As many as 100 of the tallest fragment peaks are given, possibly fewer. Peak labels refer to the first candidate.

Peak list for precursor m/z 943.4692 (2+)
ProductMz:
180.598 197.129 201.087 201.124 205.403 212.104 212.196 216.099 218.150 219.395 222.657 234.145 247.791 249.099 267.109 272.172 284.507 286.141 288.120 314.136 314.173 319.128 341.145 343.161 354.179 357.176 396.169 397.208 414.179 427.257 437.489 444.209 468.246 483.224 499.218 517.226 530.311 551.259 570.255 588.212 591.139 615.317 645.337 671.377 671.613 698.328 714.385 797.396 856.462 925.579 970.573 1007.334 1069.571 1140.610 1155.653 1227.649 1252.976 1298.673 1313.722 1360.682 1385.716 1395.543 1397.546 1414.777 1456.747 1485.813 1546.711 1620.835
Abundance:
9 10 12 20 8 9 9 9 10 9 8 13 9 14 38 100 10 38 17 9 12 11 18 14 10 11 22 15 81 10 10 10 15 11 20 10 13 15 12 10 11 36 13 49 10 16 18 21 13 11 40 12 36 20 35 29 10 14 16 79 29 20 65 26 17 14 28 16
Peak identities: {"y2 +SK": 234.145, "y3 +Y": 397.208, "y4 +A": 468.246, "y5 +F": 615.317, "y6 +V": 714.385, "y8 +AA": 856.462, "y11 +GGV": 1069.571, "y12 +A": 1140.610, "y13 +S": 1227.649, "y14 +A": 1298.673, "y15 +S": 1385.716, "y16 +A": 1456.747, "b3 +SAE": 288.120, "b4-18": 341.145, "b6-18": 483.224, "b7-18": 570.255, "internal-SAG": 216.099, "internal-AEAA": 343.161}
Top candidate: SAEAAASASAGGVAAVFAYSK - high
Error: +1.1 ppm | From protein: LAS seventeen-binding protein 3 (LSB3, P43603) | Location: 138-158 | Observed mass: 1884.924 Da

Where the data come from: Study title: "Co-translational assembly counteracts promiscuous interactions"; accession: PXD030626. The sample derives from Saccharomyces cerevisiae. Proteins were digested with trypsin. What were the spectra measured on? Orbitrap Fusion Lumos. Charge deconvolution was applied to those fragments whose charge was readable.